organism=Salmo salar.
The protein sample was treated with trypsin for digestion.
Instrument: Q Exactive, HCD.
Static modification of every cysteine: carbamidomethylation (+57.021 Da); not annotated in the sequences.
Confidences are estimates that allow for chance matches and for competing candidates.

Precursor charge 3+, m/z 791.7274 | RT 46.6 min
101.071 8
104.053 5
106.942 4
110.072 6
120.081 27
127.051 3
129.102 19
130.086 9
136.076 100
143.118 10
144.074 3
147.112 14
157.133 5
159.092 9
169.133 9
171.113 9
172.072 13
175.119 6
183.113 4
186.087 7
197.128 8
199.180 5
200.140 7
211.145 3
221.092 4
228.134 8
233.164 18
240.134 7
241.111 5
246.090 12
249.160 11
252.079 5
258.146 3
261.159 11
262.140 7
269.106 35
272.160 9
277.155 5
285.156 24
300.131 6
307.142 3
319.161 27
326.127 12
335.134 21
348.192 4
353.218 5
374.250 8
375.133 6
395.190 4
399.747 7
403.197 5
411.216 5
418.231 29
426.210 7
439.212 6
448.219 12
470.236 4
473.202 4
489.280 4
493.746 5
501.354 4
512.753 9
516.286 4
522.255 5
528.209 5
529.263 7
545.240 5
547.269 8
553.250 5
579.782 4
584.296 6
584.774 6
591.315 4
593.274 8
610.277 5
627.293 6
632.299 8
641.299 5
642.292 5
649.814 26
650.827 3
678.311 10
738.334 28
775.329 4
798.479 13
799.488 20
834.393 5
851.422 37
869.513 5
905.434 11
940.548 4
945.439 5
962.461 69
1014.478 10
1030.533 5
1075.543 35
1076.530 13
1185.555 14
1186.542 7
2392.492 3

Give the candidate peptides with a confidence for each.
MHGINGQLYGNLLGLNMEVGDK [almost certain]

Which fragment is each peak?
| m/z | ion |
|---|---|
| 136.076 | immonium Y |
| 962.461 | y9 |
| 851.422 | b8 |
| 1075.543 | y10 |
| 269.106 | b2 |
| 418.231 | y4 |
| 738.334 | b7 |
| 319.161 | y3 |
| 649.814 | b12^2 |
| 285.156 | int. GIN |
| 335.134 | int. YGN |
| 129.102 | y1-18 |
| 1185.555 | b11 |
| 147.112 | y1 |
| 172.072 | int. NG |
| 326.127 | b3 |
| 448.219 | int. LYGN |
| 246.090 | int. NM |
| 249.160 | int. LY-28 |
| 905.434 | y8 |
| 143.118 | int. GI-28 |
| 1014.478 | b9 |
| 678.311 | y6 |
| 130.086 | y1-17 |
| 171.113 | int. GI |
| 101.071 | immonium Q |
| 228.134 | int. IN |
| 593.274 | b11^2 |
| 547.269 | y5 |
| 186.087 | int. GQ |
| 200.140 | int. IN-28 |
| 262.140 | y2 |
| 529.263 | y5-18 |
| 426.210 | b8^2 |
| 300.131 | int. NGQ |
| 439.212 | b4 |
| 110.072 | immonium H |
| 375.133 | int. NME |
| 553.250 | b5 |
| 277.155 | int. LY |
| 104.053 | immonium M |
| 834.393 | b8-17 |
| 411.216 | a4 |
| 945.439 | y9-17 |
| 241.111 | a2 |
| 610.277 | b6 |
| 641.299 | b12-17^2 |
| 221.092 | int. YG |
| 775.329 | y7-17 |
Likely co-fragmented peptide: FLSAVKIGSGLVQEAAPLVDKAR/3 at m/z 790.46, with y1 175.119, b2 261.159, b3 348.192, y3 374.250, y4 489.280, y7 798.479, y8 869.513